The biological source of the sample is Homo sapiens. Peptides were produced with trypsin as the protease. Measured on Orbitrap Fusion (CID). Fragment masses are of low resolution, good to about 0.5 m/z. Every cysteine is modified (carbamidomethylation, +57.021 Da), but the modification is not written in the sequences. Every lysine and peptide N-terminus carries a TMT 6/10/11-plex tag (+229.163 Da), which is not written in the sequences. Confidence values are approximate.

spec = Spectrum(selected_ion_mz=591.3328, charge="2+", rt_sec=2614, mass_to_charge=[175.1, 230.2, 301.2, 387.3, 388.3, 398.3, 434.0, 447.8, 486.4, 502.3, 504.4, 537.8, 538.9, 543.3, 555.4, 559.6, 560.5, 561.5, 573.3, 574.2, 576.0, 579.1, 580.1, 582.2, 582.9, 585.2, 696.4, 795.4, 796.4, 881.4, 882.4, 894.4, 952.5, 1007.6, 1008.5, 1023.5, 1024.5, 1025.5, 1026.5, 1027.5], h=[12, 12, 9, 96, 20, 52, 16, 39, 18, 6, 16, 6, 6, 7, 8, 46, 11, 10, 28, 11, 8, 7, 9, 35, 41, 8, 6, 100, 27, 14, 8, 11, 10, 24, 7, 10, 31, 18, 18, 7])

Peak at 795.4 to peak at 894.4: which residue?
The spacing comes out at 99.0. That corresponds to valine (V), residue mass 99.1.

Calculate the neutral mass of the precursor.
1180.651 Da, from (m/z − 1.00728) × 2.

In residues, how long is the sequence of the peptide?
The peptide has 9 residues.

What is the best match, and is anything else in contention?
1. AGQGHDVLR (confidence 0.99)

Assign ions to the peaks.
175.1 is y1; 387.3 is y3; 502.3 is y4; 696.4 is y6; 881.4 is y8; 301.2 is b1; 486.4 is b3; 543.3 is b4; 795.4 is b6; 398.3 is b6^2; 894.4 is b7; 447.8 is b7^2; 1007.6 is b8; 504.4 is b8^2; 582.2 is p-18^2; 388.3 is y3 isotope; 796.4 is b6 isotope; 882.4 is y8 isotope; 1008.5 is b8 isotope

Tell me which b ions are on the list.
b1, b3, b4, b6, b7 and b8.